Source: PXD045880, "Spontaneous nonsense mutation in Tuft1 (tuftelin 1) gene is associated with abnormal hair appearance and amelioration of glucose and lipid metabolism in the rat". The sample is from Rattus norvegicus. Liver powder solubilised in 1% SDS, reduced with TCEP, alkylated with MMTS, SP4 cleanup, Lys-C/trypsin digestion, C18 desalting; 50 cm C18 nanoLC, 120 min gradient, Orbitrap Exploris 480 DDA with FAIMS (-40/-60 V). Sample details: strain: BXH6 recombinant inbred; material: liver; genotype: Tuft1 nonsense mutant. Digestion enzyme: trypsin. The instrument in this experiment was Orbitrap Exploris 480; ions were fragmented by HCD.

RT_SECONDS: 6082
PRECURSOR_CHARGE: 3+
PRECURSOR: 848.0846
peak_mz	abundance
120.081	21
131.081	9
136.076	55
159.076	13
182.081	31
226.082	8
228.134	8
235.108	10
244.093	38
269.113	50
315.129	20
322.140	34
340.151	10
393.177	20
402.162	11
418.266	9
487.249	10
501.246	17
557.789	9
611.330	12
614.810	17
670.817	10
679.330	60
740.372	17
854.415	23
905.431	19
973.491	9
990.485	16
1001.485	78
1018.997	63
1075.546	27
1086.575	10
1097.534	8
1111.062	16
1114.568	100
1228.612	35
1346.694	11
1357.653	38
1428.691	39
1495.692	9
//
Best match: SAYALGGLGSGIC[+45.9877]PNKETLMDLGTK 0.90
PTMs: methylthio (MMTS) blocking on C13
Monoisotopic mass: 2541.2277 Da
Cleavages seen: 9 of 24
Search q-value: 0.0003
Measured neutral mass: 2541.232 Da
Order not shown by the fragments: S1-A2, G7-L8, G9-I12, P14-D21, L22-K25
Assigned peaks: a2 (131.081), imm Y (136.076), b2 (159.076), int(LGG) (228.134), b3 (322.140), b4 (393.177), y4 (418.266), y17^2+ (905.431), y19^2+ (990.485), y20^2+ (1018.997), y21^2+ (1075.546), y22^2+ (1111.062), y12 (1346.694), y13 (1495.692)